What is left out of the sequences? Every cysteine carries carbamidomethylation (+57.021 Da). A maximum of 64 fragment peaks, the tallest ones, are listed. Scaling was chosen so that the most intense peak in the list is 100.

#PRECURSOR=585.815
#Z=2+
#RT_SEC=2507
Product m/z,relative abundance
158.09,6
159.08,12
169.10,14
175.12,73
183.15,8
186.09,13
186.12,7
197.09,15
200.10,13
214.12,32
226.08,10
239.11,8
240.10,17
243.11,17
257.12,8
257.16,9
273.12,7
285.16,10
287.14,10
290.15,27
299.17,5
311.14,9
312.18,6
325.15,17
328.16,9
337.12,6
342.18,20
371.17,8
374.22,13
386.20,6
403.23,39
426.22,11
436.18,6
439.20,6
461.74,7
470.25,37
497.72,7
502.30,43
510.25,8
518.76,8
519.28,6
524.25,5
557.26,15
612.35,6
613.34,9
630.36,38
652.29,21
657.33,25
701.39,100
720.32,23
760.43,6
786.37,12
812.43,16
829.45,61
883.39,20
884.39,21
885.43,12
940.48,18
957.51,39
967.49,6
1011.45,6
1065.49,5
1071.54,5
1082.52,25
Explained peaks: {"y1 +R": 175.12, "y2 +D": 290.15, "y3 +I": 403.23, "y4 +V": 502.30, "y5 +Q": 630.36, "y6 +A": 701.39, "y7 +Q": 829.45, "y8 +Q": 957.51, "b2 +VN": 214.12, "b3 +Q": 342.18, "y1-NH3": 158.09, "y2-NH3": 273.12, "y3-NH3": 386.20, "y5-H2O": 612.35, "y7-NH3": 812.43, "y8-NH3": 940.48, "y8-H2O(2+)": 470.25, "b2-NH3": 197.09, "b3-NH3": 325.15, "b5-NH3": 524.25, "a2": 186.12, "internal-QA": 200.10, "internal-NQ": 243.11, "internal-QQ": 257.12, "internal-AQV": 299.17, "internal-QQA": 328.16, "internal-NQQ": 371.17}
Peptide: VNQQAQVIDR [near certain]
Modifications: none | Molecular formula: C48H83N17O17 | Matched intensity: 62% | Backbone bonds with an ion: 8 of 9 | Species: Ruegeria pomeroyi | Order not shown by the fragments: V1-N2
Likely interfering peptide: SAQYYMNHR (2+), giving b2 159.08, b3 287.14, y2 312.18, y3 426.22, y4 557.26, y5 720.32, y6 883.39, y7 1011.45

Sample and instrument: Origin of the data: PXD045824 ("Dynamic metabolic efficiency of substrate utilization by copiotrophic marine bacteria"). The study covers Alteromonas macleodii and Ruegeria pomeroyi DSS-3. Two copiotrophic marine bacteria, Ruegeria pomeroyi DSS-3 and Alteromonas macleodii MIT1002, were grown in batch culture on glucose, acetate, or both at equal carbon equivalents. Growth, uptake, respiration and gene and protein expression were followed through the growth cycle to understand determinants of bacterial growth and carbon use efficiency. Proteomes of biological triplicates were measured by label-free LC-MS/MS. Peptides were produced with trypsin as the protease. Measured on Orbitrap Fusion.